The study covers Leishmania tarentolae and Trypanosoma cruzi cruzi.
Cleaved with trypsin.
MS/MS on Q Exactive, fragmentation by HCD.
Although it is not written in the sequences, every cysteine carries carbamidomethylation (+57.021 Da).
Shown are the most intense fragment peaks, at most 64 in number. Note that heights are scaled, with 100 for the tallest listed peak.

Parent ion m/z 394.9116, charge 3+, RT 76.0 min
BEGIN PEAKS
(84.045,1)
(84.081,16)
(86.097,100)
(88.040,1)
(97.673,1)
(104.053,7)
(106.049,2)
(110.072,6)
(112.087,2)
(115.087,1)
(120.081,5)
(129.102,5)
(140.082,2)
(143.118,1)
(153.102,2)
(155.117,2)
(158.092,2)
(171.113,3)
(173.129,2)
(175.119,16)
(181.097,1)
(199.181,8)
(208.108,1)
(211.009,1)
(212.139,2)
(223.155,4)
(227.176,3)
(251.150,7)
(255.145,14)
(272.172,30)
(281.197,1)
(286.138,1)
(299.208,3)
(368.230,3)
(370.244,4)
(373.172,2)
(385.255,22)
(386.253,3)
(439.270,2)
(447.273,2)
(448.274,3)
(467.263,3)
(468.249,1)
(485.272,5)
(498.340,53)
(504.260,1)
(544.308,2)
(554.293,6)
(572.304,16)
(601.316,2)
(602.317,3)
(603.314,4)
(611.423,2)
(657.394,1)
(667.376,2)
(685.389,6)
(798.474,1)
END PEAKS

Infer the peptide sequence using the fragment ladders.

Precursor (3+) at m/z 394.9116: neutral mass 1181.713 Da.

y series, read from the C-terminus, starting from water plus a proton (19.018):
y1 175.119: +156.101 = R
y2 272.172: +97.053 = P
y3 385.255: +113.083 = L/I
y4 498.340: +113.085 = L/I
y5 611.423: +113.083 = L/I
From the final y ion to the full peptide (MH+): 571.30 = a stretch that the mass alone does not identify

b series, reading in from the N-terminus, initial value a proton (1.007):
b(n) 299.208: +298.201 = a stretch that the mass alone does not identify
b(n) 370.244: +71.036 = A
b(n) 485.272: +115.028 = D
b(n) 572.304: +87.032 = S
b(n) 685.389: +113.085 = L/I
b(n) 798.474: +113.085 = L/I
From the end of the b ladder to the whole peptide (MH+, less water): 366.24 = a stretch that the mass alone does not identify

The steps fix (298.201 Da)ADSLLLPR, where a mass stands for residues that they leave open. Leu and Ile weigh the same, so both are written L.

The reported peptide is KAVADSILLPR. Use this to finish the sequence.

Gap 298.201 -> KAV (298.200)
Whole peptide: calculated 1181.713 Da, measured 1181.713.

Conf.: secure
Ions assigned: 175.119 [y1], 272.172 [y2], 385.255 [y3], 498.340 [y4], 611.423 [y5], 299.208 [b3], 370.244 [b4], 485.272 [b5], 572.304 [b6], 685.389 [b7], 798.474 [b8], 158.092 [y1-NH3], 255.145 [y2-NH3], 368.230 [y3-NH3], 281.197 [b3-H2O], 467.263 [b5-H2O], 468.249 [b5-NH3], 554.293 [b6-H2O], 667.376 [b7-H2O], 447.273 [b9-H2O++], 544.308 [a6], 657.394 [a7], 143.118 [internal AV-CO], 171.113 [internal AV], 199.181 [internal IL-CO], 227.176 [internal IL], 286.138 [internal VAD], 373.172 [internal VADS], 84.081 [Imm-K-NH3], 86.097 [Imm-L/I], 88.040 [Imm-D], 112.087 [Imm-R-NH3]